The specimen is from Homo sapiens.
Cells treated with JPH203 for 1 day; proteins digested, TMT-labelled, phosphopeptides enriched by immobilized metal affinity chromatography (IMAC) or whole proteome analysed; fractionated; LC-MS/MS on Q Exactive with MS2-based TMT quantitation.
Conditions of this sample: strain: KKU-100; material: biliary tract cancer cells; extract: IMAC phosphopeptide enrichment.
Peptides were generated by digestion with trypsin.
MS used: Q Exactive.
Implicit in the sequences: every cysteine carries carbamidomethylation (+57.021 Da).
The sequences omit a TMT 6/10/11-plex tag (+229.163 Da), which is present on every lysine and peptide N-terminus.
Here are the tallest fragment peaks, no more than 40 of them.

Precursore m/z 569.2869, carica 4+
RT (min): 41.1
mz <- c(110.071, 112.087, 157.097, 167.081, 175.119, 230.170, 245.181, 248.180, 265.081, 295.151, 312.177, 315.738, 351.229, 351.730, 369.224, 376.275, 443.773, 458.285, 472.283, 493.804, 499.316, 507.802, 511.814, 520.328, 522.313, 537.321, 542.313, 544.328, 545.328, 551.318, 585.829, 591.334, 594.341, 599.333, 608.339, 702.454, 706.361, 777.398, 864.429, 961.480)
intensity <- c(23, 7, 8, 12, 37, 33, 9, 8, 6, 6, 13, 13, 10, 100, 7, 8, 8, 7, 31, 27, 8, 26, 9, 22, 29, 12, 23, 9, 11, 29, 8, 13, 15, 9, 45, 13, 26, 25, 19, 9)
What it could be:
  KDPSGASNPSADS[+79.9663]PLHR (prob. 0.99)
Modified residues: phosphorylation on S13
Calculated monoisotopic mass: 2273.1207 Da
Precursor error: -1.0 ppm
Share of listed intensity explained: 72%
Backbone bonds with an ion: 9 of 16
Protein's organism: Homo sapiens
Neutral mass: 2273.118 Da
Order taken from the database: K1-D2, P3-S4, P9-S13, P14-L15
Explained peaks:
175.119	y1
312.177	y2
522.313	y4
702.454	b2
351.730	b2²⁺
443.773	b4²⁺
472.283	b5²⁺
507.802	b6²⁺
551.318	b7²⁺
608.339	b8²⁺
295.151	y2-NH3
591.334	y5-H3PO4
706.361	y6-H3PO4
777.398	y7-H3PO4
864.429	y8-H3PO4
961.480	y9-H3PO4
542.313	b7-H2O²⁺
599.333	b8-H2O²⁺
110.071	immonium H
112.087	immonium R-NH3
230.170	tag ion